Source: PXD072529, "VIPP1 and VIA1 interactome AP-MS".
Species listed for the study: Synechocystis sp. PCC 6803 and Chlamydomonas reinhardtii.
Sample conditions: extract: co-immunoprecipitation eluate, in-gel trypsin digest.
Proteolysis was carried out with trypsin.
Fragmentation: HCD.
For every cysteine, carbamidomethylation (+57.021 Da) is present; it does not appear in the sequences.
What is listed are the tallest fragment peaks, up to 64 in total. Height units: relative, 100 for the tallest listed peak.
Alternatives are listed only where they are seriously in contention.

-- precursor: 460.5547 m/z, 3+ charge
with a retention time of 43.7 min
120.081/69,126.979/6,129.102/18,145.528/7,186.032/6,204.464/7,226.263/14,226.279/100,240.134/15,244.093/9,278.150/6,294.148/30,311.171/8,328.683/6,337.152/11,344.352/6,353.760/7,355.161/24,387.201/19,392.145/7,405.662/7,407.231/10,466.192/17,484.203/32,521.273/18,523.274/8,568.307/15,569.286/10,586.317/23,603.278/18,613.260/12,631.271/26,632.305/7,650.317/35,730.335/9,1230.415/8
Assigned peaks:
  294.148 y2 +M[+15.9949]K
  407.231 y3 +I
  521.273 y4 +N
  650.317 y5 +E
  240.134 b2 +[-18.0106]-EK
  355.161 b3 +D
  484.203 b4 +E
  631.271 b5 +F
  730.335 b6 +V
  129.102 y1-H2O
  586.317 y5-CH4SO
  632.305 y5-H2O
  337.152 b3-H2O
  466.192 b4-H2O
  613.260 b5-H2O
  603.278 a5
  244.093 int(EN)
  392.145 int(DEF)
  120.081 imm(F)
Plausible peptides:
* [-18.0106]-EKDEFVENIM[+15.9949]K (confidence 0.70)
Precursor neutral mass: 1378.642 Da